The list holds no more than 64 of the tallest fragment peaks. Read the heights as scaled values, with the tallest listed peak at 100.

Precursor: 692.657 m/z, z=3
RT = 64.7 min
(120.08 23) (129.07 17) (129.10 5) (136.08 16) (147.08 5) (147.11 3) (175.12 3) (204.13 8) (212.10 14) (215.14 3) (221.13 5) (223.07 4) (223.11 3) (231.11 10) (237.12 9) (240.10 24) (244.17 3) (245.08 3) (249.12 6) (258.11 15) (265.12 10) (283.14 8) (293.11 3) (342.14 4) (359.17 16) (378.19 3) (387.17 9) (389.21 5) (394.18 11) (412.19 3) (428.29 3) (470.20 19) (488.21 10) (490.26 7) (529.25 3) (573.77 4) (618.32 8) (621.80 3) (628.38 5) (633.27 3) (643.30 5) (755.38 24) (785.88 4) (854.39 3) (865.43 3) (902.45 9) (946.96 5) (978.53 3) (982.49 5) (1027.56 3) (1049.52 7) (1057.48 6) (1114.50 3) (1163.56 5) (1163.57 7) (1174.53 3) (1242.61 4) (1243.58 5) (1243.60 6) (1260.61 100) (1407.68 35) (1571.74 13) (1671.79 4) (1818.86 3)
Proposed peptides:
- EQFTYFPNFFHQTGQGK (prob. 99%)
Formula: C98H130N24O27
Calculated mass: 2074.9537 Da
Explained intensity: 75%
Bond coverage: 14 of 16
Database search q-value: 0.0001
Taxon: Staphylococcus aureus
Ions assigned: 120.08 (imm. F) | 129.10 (y1-H2O) | 136.08 (imm. Y) | 147.11 (y1) | 204.13 (y2) | 212.10 (int PN) | 221.13 (int FT-CO) | 231.11 (int FT-H2O) | 237.12 (y5-NH3 2+) | 240.10 (b2-H2O) | 249.12 (int FT) | 258.11 (b2) | 265.12 (int TY) | 359.17 (int FPN) | 378.19 (y7 2+) | 387.17 (b3-H2O) | 389.21 (y4) | 394.18 (int FTY-H2O) | 412.19 (int FTY) | 488.21 (b4-H2O) | 490.26 (y5) | 573.77 (y10-NH3 2+) | 618.32 (y6) | 621.80 (y11-H2O 2+) | 643.30 (int PNFFH) | 755.38 (y7) | 785.88 (y13 2+) | 902.45 (y8) | 1049.52 (y9) | 1163.56 (y10) | 1174.53 (b9) | 1242.61 (y11-H2O) | 1243.58 (y11-NH3) | 1260.61 (y11) | 1407.68 (y12) | 1671.79 (y14) | 1818.86 (y15)

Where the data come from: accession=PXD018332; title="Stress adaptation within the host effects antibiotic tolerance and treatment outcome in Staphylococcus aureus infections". Organism(s): Staphylococcus aureus. Experimental condition: extract: insoluble protein fraction, trypsin digest. Digestion protease: trypsin. Instrument | Q Exactive.